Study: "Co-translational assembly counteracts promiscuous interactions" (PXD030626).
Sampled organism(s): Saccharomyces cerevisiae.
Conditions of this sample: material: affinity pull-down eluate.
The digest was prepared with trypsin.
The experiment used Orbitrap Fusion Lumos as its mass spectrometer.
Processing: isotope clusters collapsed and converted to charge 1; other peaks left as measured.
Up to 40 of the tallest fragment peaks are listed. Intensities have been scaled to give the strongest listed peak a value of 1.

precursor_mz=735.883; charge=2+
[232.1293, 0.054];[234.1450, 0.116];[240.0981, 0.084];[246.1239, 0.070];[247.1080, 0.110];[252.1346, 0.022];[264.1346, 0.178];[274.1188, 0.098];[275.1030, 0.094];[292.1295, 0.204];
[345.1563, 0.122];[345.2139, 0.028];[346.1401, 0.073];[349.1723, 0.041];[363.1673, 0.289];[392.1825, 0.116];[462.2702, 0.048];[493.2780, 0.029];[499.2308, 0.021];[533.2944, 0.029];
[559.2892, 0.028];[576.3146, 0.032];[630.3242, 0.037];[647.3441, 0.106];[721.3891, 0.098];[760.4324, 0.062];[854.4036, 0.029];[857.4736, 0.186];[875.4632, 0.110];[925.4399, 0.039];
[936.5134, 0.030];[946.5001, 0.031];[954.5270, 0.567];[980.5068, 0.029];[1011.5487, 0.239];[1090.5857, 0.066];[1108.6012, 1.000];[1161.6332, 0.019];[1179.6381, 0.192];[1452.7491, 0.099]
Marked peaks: 234.1450: y2+, 349.1723: y3+, 533.2944: y5+, 857.4736: y8+, 954.5270: y9+, 1011.5487: y10+, 1108.6012: y11+, 1179.6381: y12+, 292.1295: b2+, 363.1673: b3+, 936.5134: y9-H2O+, 1090.5857: y11-H2O+, 1161.6332: y12-H2O+, 274.1188: b2-H2O+, 275.1030: b2-NH3+, 345.1563: b3-H2O+, 346.1401: b3-NH3+, 499.2308: b5-H2O+, 264.1346: a2+, 252.1346: internal PGP, 462.2702: internal PGPPI, 493.2780: internal PPINA, 576.3146: internal PGPPIN
What it could be:
- QYAPGPPINAIDSK: 99%
Modifications: none; Elemental formula: C66H103N17O21; Monoisotopic mass: 1469.7514 Da; Intensity explained: 77%; Backbone bonds with an ion: 8 of 13; Organism: Saccharomyces cerevisiae; Residues whose order the peaks leave open: Q1-Y2, P7-N9, A10-I11, S13-K14